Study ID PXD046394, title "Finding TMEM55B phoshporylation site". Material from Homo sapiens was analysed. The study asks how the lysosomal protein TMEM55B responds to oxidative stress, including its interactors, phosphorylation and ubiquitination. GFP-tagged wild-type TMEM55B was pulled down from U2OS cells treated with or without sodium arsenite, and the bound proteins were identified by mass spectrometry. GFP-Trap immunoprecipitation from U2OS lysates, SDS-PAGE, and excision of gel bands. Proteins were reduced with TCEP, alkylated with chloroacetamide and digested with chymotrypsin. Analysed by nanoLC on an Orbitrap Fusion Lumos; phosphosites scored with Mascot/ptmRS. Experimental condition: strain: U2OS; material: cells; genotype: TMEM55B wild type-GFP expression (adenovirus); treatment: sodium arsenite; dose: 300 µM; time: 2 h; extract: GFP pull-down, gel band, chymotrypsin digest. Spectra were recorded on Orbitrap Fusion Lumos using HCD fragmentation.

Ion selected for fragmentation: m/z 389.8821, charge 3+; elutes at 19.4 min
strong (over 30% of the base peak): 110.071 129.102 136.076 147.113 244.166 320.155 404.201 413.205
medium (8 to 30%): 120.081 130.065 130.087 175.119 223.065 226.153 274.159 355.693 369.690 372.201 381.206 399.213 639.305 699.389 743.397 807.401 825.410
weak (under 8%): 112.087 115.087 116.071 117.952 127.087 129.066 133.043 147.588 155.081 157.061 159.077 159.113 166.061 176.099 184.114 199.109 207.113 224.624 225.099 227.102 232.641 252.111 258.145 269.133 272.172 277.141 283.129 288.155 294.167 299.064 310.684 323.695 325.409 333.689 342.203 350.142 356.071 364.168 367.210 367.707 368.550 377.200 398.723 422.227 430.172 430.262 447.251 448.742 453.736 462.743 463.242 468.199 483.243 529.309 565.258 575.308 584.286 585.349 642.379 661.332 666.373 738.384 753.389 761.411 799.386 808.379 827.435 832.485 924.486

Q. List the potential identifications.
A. HRTPM[+15.9949]VSVPK
Reliability: 99%

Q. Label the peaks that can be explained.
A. {"110.071": "Imm-H", "112.087": "Imm-R-NH3", "129.102": "y1-H2O", "130.087": "y1-NH3", "147.113": "y1", "147.588": "b2^2", "199.109": "internal-TP", "226.153": "y2-H2O", "244.166": "y2", "277.141": "b2-NH3", "294.167": "b2", "320.155": "b5^2", "368.550": "prec-CH4SO^3", "369.690": "b6^2", "377.200": "b3-H2O", "404.201": "b7-H2O^2", "413.205": "b7^2", "430.262": "y4", "453.736": "b8-H2O^2", "462.743": "b8^2", "463.242": "b8^2 iso1", "575.308": "b5-CH4SO", "639.305": "b5", "761.411": "b7-CH4SO", "807.401": "b7-H2O", "808.379": "b7-NH3", "825.410": "b7", "924.486": "b8"}
Likely co-fragmented peptide: SQRPWSGAPETSHRPEK (5+), giving b3 372.201, y4 529.309, y5 666.373, b7 799.386